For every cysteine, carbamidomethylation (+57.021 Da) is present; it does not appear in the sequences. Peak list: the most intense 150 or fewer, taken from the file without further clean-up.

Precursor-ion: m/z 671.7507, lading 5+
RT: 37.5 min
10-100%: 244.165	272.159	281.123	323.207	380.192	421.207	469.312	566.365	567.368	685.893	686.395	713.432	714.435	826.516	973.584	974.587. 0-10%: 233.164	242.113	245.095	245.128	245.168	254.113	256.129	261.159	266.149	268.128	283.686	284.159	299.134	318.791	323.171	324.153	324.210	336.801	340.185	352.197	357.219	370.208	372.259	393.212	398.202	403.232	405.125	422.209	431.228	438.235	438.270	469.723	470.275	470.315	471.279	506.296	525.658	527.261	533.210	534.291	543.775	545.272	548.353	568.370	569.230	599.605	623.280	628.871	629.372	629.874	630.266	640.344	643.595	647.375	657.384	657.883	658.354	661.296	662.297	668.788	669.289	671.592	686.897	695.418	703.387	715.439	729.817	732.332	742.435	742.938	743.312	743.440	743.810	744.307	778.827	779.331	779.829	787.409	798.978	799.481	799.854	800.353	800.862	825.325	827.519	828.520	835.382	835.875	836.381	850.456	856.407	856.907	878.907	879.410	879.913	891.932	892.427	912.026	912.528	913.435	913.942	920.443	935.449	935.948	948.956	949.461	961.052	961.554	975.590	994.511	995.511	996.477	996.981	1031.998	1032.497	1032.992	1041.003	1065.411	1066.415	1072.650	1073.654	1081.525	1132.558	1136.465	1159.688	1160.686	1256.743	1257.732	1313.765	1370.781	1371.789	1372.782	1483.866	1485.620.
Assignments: no assignments
Likeliest peptide: unidentified
Observed mass: 3353.717 Da

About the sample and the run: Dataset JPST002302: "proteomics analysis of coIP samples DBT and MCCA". organism=Mus musculus. The sample: treatment: anti-DBT antibody pull-down. Protease: trypsin. Acquisition details: instrument Q Exactive, fragmentation HCD.